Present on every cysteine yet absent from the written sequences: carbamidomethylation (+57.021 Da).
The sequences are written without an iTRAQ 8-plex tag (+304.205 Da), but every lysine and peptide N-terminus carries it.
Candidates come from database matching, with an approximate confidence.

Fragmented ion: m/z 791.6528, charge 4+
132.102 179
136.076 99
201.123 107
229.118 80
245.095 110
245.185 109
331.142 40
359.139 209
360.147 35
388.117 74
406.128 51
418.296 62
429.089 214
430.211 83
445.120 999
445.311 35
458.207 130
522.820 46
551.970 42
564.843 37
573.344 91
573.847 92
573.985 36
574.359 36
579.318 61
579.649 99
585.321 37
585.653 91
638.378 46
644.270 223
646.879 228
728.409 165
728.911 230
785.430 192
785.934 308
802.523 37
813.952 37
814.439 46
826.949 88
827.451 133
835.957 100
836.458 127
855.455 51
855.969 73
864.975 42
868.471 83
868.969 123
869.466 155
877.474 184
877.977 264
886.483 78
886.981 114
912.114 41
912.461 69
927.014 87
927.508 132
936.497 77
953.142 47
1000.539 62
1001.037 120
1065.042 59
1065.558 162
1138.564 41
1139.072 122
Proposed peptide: ILRDIETFYNTTVEEM(+15.99)PM(+15.99)NVADLI
Match probability: 99%
Could also be: -
Formula: C132[13C]7H223N32[15N]O46S2; Calculated mass: 3162.5772 Da; Intensity explained: 55%; Order taken from the database: L2-E6, V13-E14, E15-M16, P17-D22
Peak identities:
- y1 +I, 132.102
- y2 +L, 245.185
- b1 +I, 418.296
- b6^2, 522.820
- b7^2 +T, 573.344
- b8^2 +F, 646.879
- b9^2 +Y, 728.409
- b10^2 +N, 785.430
- b11^2 +T, 835.957
- b12^2 +T, 886.483
- b14^2 +VE, 1000.539
- b16^2 +EM(+15.99), 1138.564
- b11-H2O^2, 826.949
- b11-NH3^2, 827.451
- b12-H2O^2, 877.474
- b13-H2O^2, 927.014
- b13-NH3^2, 927.508
- internal-PM(+15.99)N, 359.139
- internal-EEM(+15.99)-H2O, 388.117
- internal-EEM(+15.99), 406.128
- internal-PM(+15.99)NV, 458.207
- internal-PM(+15.99)NVAD, 644.270
- immonium Y, 136.076
- internal-PM(+15.99)N isotope, 360.147
- b7^2 isotope, 573.847
- b7^2 2nd isotope, 574.359
- b9^2 isotope, 728.911
- b10^2 isotope, 785.934
- b11^2 isotope, 836.458
- b12-H2O^2 isotope, 877.977
- b12^2 isotope, 886.981
- b14^2 isotope, 1001.037

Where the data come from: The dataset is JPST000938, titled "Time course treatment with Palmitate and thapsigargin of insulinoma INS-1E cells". The biological material was derived from Rattus rattus. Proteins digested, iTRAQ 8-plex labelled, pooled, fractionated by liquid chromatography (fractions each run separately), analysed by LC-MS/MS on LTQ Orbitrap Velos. Experimental condition: material: INS-1E insulinoma cells; strain: INS-1E. Proteins were cut into peptides with trypsin. The measurements used LTQ Orbitrap Velos as the mass spectrometer and HCD for fragmentation.